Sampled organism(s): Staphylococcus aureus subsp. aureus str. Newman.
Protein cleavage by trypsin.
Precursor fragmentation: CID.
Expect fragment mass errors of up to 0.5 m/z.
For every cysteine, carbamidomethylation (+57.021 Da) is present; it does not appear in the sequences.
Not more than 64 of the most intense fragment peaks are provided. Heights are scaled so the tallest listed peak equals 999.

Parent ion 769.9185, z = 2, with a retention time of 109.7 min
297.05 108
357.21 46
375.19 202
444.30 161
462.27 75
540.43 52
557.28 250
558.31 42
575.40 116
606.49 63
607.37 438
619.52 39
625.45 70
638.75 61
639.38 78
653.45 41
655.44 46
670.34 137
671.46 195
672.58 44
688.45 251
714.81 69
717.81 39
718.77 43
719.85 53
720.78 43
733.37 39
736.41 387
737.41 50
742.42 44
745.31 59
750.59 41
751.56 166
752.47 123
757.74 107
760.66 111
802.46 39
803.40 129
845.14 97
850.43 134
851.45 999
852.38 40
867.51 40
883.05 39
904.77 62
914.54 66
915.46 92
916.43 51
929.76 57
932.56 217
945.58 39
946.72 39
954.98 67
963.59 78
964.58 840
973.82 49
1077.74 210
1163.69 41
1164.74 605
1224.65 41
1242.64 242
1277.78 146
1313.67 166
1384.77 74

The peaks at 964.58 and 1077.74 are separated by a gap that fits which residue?
The peaks are 113.16 apart, matching leucine or isoleucine (L/I) with residue mass 113.08.

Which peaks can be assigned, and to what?
y3: 297.05
y6: 607.37
y7: 736.41
y8: 851.45
y9: 964.58
y10: 1077.74
y11: 1164.74
y12: 1277.78
y12++: 639.38
b3: 375.19
b4: 462.27
b5: 575.40
b6: 688.45
b7: 803.40
b8: 932.56
b11: 1242.64
b12: 1313.67
b13: 1384.77
b3-H2O: 357.21
b4-H2O: 444.30
b5-H2O: 557.28
b6-H2O: 670.34
b6-NH3: 671.46
b8-H2O: 914.54
b8-NH3: 915.46
b11-H2O: 1224.65
b6-NH3 13C: 672.58
y7 13C: 737.41
y8 13C: 852.38
b8-NH3 13C: 916.43

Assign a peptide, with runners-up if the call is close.
NFISLLDEPNVAAK[+8.0142] (confident)

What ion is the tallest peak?
The m/z 851.45 peak is y8, meaning the last 8 residues (DEPNVAAK), charge 1+.

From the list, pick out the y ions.
y3, y6, y7, y8, y9, y10, y11 and y12.

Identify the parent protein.
Tryptophan--tRNA ligase (trpS, P67592), residues 203 to 216.

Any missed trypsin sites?
Count: 0.